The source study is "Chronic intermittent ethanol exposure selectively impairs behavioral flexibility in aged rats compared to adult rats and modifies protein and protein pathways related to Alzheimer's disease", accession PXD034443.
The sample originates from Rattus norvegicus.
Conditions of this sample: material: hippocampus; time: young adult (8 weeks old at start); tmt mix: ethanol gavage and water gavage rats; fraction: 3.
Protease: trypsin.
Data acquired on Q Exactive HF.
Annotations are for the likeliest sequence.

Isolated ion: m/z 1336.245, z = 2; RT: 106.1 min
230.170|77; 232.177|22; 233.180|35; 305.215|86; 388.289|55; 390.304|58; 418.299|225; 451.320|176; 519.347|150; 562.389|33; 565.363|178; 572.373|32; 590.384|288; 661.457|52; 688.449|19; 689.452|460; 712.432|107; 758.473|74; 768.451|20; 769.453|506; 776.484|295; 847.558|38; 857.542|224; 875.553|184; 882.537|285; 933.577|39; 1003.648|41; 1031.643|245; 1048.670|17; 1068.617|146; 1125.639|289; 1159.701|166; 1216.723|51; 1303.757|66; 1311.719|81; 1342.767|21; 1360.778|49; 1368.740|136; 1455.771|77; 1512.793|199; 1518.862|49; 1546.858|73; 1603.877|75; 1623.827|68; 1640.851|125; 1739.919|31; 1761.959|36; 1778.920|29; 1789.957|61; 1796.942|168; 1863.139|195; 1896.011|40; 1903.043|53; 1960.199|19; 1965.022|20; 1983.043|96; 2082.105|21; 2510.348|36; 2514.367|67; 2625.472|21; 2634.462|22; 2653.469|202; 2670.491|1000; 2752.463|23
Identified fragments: y1 +K(+304.21) 451.32, y2 +N 565.36, y3 +F 712.43, y4 +G 769.45, y5 +L 882.54, y6 +W 1068.62, y7 +G 1125.64, y8 +W 1311.72, y9 +G 1368.74, y10 +S 1455.77, y11 +G 1512.79, y12 +Q 1640.85, y13 +V 1739.92, y14 +G 1796.94, y15 +V 1896.01, y16 +S 1983.04, y17 +V 2082.11, b1 +(+304.21)-L 418.30, b2 +T 519.35, b3 +A 590.38, b4 +V 689.45, b5 +S 776.48, b6 +V 875.55, b8 +GV 1031.64, b9 +Q 1159.70, b10 +G 1216.72, b11 +S 1303.76, b12 +G 1360.78, b13 +W 1546.86, b14 +G 1603.88, b15 +W 1789.96, b16 +L 1903.04, y12-NH3 1623.83, y14-H2O 1778.92, y16-H2O 1965.02, b3-H2O 572.37, b5-H2O 758.47, b6-H2O 857.54, b12-H2O 1342.77, a1 390.30, a3 562.39, a4 661.46, a6 847.56, a8 1003.65, a13 1518.86, a15 1761.96, tag ion 305.22
Match: (+304.21)-LTAVSVGVQGSGWGWLGFNK(+304.21)
Reliability: 99%
Lower-ranked matches: n/a
Modifications: a TMTpro tag on the N-terminus and a TMTpro tag on K20; Elemental formula: C112[13C]14H193N27[15N]4O32; Calculated mass: 2670.4779 Da; Share of listed intensity explained: 76%; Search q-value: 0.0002; Source protein: Superoxide dismutase [Mn], mitochondrial (Sod2, P07895); Taxon: Rattus norvegicus; Neutral mass: 2670.475 Da; Residues whose order the peaks leave open: none